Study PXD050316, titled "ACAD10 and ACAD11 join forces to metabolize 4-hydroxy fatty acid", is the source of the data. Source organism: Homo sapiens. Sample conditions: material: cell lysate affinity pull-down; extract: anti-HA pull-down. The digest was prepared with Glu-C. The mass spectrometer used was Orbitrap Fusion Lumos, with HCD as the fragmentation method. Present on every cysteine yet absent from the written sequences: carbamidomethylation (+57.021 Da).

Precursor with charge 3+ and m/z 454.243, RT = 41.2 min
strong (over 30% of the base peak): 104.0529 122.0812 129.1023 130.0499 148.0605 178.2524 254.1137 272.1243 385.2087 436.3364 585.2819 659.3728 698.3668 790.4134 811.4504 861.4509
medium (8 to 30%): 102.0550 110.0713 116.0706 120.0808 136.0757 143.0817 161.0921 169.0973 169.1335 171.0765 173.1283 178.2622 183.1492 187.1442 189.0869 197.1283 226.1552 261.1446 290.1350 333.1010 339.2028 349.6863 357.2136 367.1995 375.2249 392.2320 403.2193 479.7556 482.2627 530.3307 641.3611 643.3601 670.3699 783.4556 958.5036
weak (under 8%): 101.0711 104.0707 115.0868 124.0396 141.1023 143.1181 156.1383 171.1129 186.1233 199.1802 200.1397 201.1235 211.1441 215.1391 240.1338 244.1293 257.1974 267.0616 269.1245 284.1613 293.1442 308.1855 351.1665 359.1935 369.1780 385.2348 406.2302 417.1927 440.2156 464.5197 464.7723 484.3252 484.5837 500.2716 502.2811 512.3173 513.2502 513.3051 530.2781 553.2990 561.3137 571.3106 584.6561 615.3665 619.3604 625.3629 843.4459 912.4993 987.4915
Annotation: 148.0605 y1, 261.1446 y2, 530.3307 y4, 659.3728 y5, 790.4134 y6, 861.4509 y7, 958.5036 y8, 479.7556 y8++, 189.0869 b2, 290.1350 b3, 403.2193 b4, 500.2716 b5, 571.3106 b6, 987.4915 b9, 130.0499 y1-H2O, 512.3173 y4-H2O, 513.3051 y4-NH3, 641.3611 y5-H2O, 843.4459 y7-H2O, 171.0765 b2-H2O, 272.1243 b3-H2O, 385.2087 b4-H2O, 482.2627 b5-H2O, 553.2990 b6-H2O, 161.0921 a2, 375.2249 a4, 141.1023 PA-CO internal, 169.0973 PA internal, 183.1492 IP-CO internal, 187.1442 TI-CO internal, 197.1283 TI-H2O internal, 211.1441 IP internal, 215.1391 TI internal, 417.1927 MER internal, 530.2781 MERL internal, 585.2819 PAMER internal, 698.3668 PAMERL internal, 102.0550 imm(E), 104.0529 imm(M)
Top candidate: TSTIPAMERLIE (confident)
Formula: C58H101N15O20S | Monoisotopic mass: 1359.7068 Da | Share of listed intensity explained: 52% | Backbone bonds with an ion: 10 of 11 | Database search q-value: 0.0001 | Source protein: Acyl-CoA dehydrogenase family member 10 (ACAD10, Q6JQN1) | Position in protein: 434-445 | Species: Homo sapiens | Observed mass: 1359.707 Da | Order not fixed by the main ion series: T1-S2